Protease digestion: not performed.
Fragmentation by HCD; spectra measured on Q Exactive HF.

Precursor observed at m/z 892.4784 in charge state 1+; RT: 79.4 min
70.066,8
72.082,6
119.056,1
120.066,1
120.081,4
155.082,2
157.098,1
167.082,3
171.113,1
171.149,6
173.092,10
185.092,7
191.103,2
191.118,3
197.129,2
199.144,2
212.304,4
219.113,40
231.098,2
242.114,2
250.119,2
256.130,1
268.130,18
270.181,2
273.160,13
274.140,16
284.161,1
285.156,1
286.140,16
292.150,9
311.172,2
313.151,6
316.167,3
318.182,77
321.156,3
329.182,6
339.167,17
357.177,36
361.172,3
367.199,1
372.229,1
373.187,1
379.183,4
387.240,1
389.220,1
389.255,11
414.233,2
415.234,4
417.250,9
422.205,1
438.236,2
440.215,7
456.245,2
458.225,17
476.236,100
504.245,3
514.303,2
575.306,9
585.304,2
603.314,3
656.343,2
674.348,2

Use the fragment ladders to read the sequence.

The 1+ precursor ion, m/z 892.4784, has neutral mass 891.471 Da.

y series, C-terminal end first, starting from the mass of water plus a proton (19.018):
y1 120.066: +101.048 = T
y2 191.103: +71.037 = A
y3 292.150: +101.047 = T
y4 379.183: +87.033 = S
y5 476.236: +97.053 = P
y6 575.306: +99.070 = V
Delta mass, final y ion to intact peptide (MH+): 317.17 = residues left unassigned

b series, N-terminal residue first, counted from a proton (1.007):
b2 219.113: +218.106 = a gap that fits A + F (order open)
b3 318.182: +99.069 = V
b4 417.250: +99.068 = V
b5 514.303: +97.053 = P

Reading, N- to C-terminus: [218.106 Da]VVPSTAT (unresolved stretches are given as masses).

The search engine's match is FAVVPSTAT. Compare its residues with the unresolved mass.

FA weighs 218.106, for the gap of 218.106.
Peptide mass: 891.470 Da (calculated).

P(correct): 0.99
Assignments:
imm. P: 70.066
imm. V: 72.082
y1: 120.066
imm. F: 120.081
int. PS-CO: 157.098
int. PS-H2O: 167.082
int. AV: 171.113
int. VV-CO: 171.149
y2-H2O: 173.092
int. PS: 185.092
y2: 191.103
a2: 191.118
int. VP: 197.129
int. VV: 199.144
b2: 219.113
int. PST-H2O: 268.130
int. AVV: 270.181
y3-H2O: 274.140
int. VPS: 284.161
int. PST: 286.140
y3: 292.150
b3: 318.182
int. PSTA: 357.177
y4-H2O: 361.172
y4: 379.183
a4: 389.255
b4: 417.250
y5-H2O: 458.225
y5: 476.236
b5: 514.303
y6: 575.306